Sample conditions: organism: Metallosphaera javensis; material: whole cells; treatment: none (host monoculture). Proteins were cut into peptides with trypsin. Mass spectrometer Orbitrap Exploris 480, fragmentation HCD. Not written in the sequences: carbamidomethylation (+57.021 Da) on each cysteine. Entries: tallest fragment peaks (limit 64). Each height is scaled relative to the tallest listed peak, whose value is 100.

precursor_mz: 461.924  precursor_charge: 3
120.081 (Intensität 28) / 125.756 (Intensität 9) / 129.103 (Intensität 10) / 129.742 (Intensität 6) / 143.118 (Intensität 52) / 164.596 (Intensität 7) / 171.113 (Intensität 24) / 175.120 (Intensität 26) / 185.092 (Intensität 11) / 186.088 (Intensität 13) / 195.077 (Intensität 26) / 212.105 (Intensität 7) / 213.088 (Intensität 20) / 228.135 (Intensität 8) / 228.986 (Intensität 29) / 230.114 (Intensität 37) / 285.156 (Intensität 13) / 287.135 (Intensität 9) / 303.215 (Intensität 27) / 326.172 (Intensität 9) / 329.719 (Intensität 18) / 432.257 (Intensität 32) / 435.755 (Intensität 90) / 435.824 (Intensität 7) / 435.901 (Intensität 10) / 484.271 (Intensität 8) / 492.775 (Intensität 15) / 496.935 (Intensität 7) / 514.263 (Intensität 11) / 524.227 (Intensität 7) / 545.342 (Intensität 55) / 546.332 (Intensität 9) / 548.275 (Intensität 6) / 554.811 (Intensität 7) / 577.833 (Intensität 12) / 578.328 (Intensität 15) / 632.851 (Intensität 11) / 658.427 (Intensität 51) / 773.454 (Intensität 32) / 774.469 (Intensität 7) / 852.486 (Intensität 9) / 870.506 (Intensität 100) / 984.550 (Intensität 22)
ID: TQGLNPDILEKR 99%
Modifications: none
Formula: C59H102N18O20
Share of listed intensity explained: 77%
Bonds covered: 10 of 11
Peak annotations:
| m/z | ion |
|---|---|
| 143.12 | int(GL-CO) |
| 171.11 | int(GL) |
| 175.12 | y1 |
| 186.09 | int(QG) |
| 212.11 | b2-H2O |
| 213.09 | b2-NH3 |
| 228.14 | int(LN) |
| 230.11 | b2 |
| 285.16 | int(GLN) |
| 287.14 | b3 |
| 303.22 | y2 |
| 326.17 | int(PDI) |
| 329.72 | y5++ |
| 432.26 | y3 |
| 435.76 | y7++ |
| 484.27 | y8-NH3++ |
| 492.78 | y8++ |
| 514.26 | b5 |
| 545.34 | y4 |
| 577.83 | y10++ |
| 632.85 | y11-H2O++ |
| 658.43 | y5 |
| 773.45 | y6 |
| 870.51 | y7 |
| 984.55 | y8 |